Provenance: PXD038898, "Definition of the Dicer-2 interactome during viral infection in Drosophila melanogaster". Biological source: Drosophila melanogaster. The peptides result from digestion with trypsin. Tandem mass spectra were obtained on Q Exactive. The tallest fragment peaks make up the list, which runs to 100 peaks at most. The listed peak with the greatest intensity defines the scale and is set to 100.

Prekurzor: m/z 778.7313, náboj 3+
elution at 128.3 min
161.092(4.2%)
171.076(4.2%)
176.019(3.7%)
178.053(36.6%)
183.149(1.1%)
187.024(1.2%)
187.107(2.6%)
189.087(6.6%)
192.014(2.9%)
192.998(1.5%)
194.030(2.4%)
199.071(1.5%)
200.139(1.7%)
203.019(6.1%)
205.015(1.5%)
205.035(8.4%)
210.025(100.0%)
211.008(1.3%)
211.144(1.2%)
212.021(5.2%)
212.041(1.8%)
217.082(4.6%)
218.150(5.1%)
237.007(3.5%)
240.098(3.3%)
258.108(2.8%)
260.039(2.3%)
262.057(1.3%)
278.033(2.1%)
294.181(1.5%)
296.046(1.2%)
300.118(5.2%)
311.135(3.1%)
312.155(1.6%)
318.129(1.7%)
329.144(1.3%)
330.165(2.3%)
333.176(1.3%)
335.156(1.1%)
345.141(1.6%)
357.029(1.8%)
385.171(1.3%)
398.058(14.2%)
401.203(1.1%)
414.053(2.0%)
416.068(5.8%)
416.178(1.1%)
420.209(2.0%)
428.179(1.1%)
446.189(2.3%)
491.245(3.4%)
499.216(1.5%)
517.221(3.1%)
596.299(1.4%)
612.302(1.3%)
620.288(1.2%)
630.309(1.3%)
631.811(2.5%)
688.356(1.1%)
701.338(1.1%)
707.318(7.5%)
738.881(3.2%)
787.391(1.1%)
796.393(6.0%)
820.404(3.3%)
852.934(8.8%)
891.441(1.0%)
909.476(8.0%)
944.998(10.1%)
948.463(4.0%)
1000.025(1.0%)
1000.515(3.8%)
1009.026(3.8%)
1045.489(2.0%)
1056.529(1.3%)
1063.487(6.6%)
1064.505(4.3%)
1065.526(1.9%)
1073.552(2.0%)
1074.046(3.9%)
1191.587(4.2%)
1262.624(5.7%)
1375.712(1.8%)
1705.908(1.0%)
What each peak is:
- y2, 218.15
- y3, 333.18
- y4, 420.21
- y5, 491.25
- y6, 620.29
- y7, 707.32
- y8, 820.40
- y9, 891.44
- y10, 948.46
- y11, 1063.49
- y12, 1191.59
- y12^2+, 596.30
- y13, 1262.62
- y13^2+, 631.81
- y14, 1375.71
- y14^2+, 688.36
- y15^2+, 738.88
- y16^2+, 796.39
- y17^2+, 852.93
- y18^2+, 909.48
- y19^2+, 945.00
- y20^2+, 1009.03
- y21^2+, 1073.55
- b2, 189.09
- b3, 318.13
- b4, 446.19
- b5, 517.22
- b6, 630.31
- y2-H2O, 200.14
- y11-H2O, 1045.49
- y16-H2O^2+, 787.39
- y20-H2O^2+, 1000.03
- y20-NH3^2+, 1000.52
- b2-H2O, 171.08
- b3-H2O, 300.12
- b4-H2O, 428.18
- b5-H2O, 499.22
- b6-H2O, 612.30
- a2, 161.09
- EQA-H2O internal, 311.14
- LDT-H2O internal, 312.16
- EQA internal, 329.14
- LDT internal, 330.17
- SEQ internal, 345.14
- DTIA internal, 401.20
- SEQA internal, 416.18
- y21^2+ iso1, 1074.05
Potential peptides:
#1 TSEQALLDTIAKDGAISEASDAK - fairly high, 90%
Modified residues: none; Formula: C97H164N26O40; Theoretical neutral mass: 2333.1598 Da; Precursor error: +5.2 ppm; Backbone bonds with an ion: 20 of 22; Taxon: Drosophila melanogaster; Observed mass: 2333.172 Da; Order not fixed by the main ion series: T1-S2, A22-K23